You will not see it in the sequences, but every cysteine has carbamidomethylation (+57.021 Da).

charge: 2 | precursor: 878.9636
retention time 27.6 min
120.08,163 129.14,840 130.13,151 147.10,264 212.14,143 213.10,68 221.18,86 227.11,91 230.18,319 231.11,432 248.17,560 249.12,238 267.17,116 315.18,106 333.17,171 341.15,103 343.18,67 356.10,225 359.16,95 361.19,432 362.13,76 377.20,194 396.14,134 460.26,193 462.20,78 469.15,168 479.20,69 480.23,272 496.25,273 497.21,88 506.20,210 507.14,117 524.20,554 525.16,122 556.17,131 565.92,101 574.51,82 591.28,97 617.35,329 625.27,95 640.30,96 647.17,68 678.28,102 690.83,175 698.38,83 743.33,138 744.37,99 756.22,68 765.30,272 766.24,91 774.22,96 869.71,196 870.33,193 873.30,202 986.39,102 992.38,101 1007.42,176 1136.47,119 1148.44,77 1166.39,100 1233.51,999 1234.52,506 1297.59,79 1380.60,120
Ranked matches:
1. KTFFPEEISSMVLTK 0.99
Mods: none; Formula: C81H129N17O24S; Theoretical neutral mass: 1755.9117 Da; Share of listed intensity explained: 67%; Bond coverage: 12 of 14; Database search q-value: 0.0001; Measured neutral mass: 1755.913 Da
Assignments: y1 at 147.10, y2 at 248.17, y3 at 361.19, y4 at 460.26, y5 at 591.28, y6 at 678.28, y7 at 765.30, y9 at 1007.42, y10 at 1136.47, y11 at 1233.51, y11++ at 617.35, y12 at 1380.60, y12++ at 690.83, b2 at 230.18, b3 at 377.20, b4 at 524.20, b8 at 992.38, b10 at 1166.39, b11 at 1297.59, y1-H2O at 129.14, y2-NH3 at 231.11, y3-H2O at 343.18, b2-H2O at 212.14, b3-H2O at 359.16, b4-H2O at 506.20, b10-H2O at 1148.44, a4 at 496.25, immonium F at 120.08, y3 iso1 at 362.13, b4 iso1 at 525.16, y7 iso1 at 766.24, y11 iso1 at 1234.52

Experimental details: The study covers Drosophila melanogaster and Homo sapiens. Recorded for this sample: strain: S2. The digestion used trypsin. Spectra from Orbitrap Fusion. Expect fragment mass errors of up to 0.5 m/z.